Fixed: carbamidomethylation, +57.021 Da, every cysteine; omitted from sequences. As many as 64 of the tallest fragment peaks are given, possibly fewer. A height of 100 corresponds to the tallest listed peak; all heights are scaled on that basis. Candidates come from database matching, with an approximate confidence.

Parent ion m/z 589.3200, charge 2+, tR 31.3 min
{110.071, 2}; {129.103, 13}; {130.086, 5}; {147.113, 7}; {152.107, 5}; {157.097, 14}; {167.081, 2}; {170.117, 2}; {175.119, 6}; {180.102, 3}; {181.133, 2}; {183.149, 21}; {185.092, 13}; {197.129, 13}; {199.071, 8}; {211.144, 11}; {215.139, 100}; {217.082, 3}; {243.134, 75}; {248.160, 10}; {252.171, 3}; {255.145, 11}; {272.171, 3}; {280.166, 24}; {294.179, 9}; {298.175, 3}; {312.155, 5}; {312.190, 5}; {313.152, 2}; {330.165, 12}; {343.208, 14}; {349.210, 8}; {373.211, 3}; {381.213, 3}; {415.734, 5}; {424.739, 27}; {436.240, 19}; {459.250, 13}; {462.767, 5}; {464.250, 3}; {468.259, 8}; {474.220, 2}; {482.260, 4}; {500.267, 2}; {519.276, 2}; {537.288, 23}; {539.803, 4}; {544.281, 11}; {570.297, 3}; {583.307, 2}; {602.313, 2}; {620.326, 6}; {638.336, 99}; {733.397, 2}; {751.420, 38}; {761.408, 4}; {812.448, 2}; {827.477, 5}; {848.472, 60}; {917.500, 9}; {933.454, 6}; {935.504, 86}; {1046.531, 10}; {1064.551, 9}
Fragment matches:
215.139	a2
638.336	y6
935.504	y9
243.134	b2
848.472	y8
751.420	y7
424.739	y8++
280.166	internal SPI-H2O
537.288	y5
183.149	internal PI-CO
436.240	y4
157.097	internal SP-CO
129.103	y1-H2O
185.092	internal SP
459.250	y9-H2O++
330.165	b3
211.144	internal PI
248.160	y2
1046.531	y10-H2O
917.500	y9-H2O
1064.551	y10
294.179	internal PIT-H2O
468.259	y9++
349.210	y3
199.071	internal ES-H2O
147.113	y1
620.326	y6-H2O
312.155	b3-H2O
130.086	y1-NH3
415.734	y8-H2O++
312.190	internal PIT
217.082	internal ES
298.175	internal SPI
167.081	internal SP-H2O
500.267	internal PITTS
519.276	y5-H2O
Proposed peptides: {"LESPITTSTTK": "99%"}
Modified residues: none
Elemental formula: C50H88N12O20
Matched intensity: 86%
Bond coverage: 10 of 10
From protein: Tissue alpha-L-fucosidase (FUCA1, P04066)
Position in protein: 410-420
Organism: Homo sapiens
Observed mass: 1176.625 Da
Residues whose order the peaks leave open: none

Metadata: Organism(s): Homo sapiens. Tandem mass spectra were obtained by HCD.